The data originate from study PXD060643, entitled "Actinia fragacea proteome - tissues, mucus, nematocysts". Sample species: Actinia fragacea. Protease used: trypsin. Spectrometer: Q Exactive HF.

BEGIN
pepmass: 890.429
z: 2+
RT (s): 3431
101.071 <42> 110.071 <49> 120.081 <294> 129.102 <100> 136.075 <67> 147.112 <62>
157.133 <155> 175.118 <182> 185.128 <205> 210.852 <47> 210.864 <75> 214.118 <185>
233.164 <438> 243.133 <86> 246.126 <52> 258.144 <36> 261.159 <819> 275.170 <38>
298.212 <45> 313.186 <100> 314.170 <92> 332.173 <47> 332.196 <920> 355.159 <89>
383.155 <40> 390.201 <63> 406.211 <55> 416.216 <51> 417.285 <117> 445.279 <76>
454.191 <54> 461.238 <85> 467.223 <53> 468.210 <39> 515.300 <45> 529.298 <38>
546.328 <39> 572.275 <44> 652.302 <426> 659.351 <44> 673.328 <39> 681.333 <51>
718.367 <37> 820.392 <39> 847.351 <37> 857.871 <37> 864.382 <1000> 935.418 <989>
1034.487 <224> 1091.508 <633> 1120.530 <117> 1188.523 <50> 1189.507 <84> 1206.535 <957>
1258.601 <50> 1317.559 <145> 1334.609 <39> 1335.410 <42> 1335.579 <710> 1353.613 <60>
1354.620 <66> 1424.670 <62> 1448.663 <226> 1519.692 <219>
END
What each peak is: 175.118 [y1 +R], 467.223 [y3 +YE], 652.302 [y5 +NA], 864.382 [y7 +PD], 935.418 [y8 +A], 468.210 [y8²⁺], 1034.487 [y9 +V], 1091.508 [y10 +G], 1206.535 [y11 +N(+0.98)], 1335.579 [y12 +E], 1448.663 [y13 +L], 1519.692 [y14 +A], 261.159 [b2 +FL], 332.196 [b3 +A], 445.279 [b4 +L], 847.351 [y7-NH3], 1188.523 [y11-H2O], 1189.507 [y11-NH3], 1317.559 [y12-H2O], 233.164 [a2], 417.285 [a4], 157.133 [LA-CO internal], 185.128 [LA internal], 243.133 [LE internal], 298.212 [LAL internal], 314.170 [ALE internal], 120.081 [imm. F], 136.075 [imm. Y]
Potential peptides:
- FLALEN(+0.98)GVAPDNAYER (confidence 99%)
PTMs: deamidation on N6 | Calculated mass: 1778.8475 Da | Explained intensity: 81% | Cleavages seen: 11 of 15 | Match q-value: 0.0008 | Protein: Hematopoietic prostaglandin D synthase-like isoform X1 (LOC116306881, A0A6P8J0A8) | Position in protein: 73-88 | Precursor neutral mass: 1778.843 Da | Order not fixed by the main ion series: F1-L2, P10-D11, N12-A13, Y14-E15